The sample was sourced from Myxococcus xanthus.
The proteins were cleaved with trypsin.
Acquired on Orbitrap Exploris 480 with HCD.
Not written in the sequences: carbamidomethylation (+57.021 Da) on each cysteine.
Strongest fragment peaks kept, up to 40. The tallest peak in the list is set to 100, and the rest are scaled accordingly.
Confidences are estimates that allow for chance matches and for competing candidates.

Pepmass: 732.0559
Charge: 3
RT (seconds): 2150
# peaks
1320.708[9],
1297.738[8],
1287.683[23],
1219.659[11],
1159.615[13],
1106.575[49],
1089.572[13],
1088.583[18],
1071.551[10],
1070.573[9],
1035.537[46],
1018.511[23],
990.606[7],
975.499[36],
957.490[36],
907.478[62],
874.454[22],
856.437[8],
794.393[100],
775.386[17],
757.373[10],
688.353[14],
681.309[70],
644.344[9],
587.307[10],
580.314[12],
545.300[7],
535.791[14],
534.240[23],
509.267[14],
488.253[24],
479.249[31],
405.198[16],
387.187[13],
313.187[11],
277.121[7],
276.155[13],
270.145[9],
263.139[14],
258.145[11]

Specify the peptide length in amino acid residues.
19 residues in total.

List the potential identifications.
TKEDLTSVTLAQIIFEEEK (confidence 99%)

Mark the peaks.
ion	m/z
y2	276.155
y3	405.198
y4	534.240
y5	681.309
y6	794.393
y7	907.478
y8	1035.537
y9	1106.575
y10	1219.659
y11	1320.708
b5	587.307
b6	688.353
b7	775.386
b8	874.454
b9	975.499
b9++	488.253
b10	1088.583
b11	1159.615
b11++	580.314
b12	1287.683
b12++	644.344
y2-H2O	258.145
y3-H2O	387.187
y8-NH3	1018.511
y8-H2O++	509.267
b7-H2O	757.373
b8-H2O	856.437
b9-H2O	957.490
b9-H2O++	479.249
b10-H2O	1070.573
b10-NH3	1071.551
b10-H2O++	535.791
int FE	277.121
int LAQ	313.187

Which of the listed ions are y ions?
y2, y3, y4, y5, y6, y7, y8, y9, y10 and y11.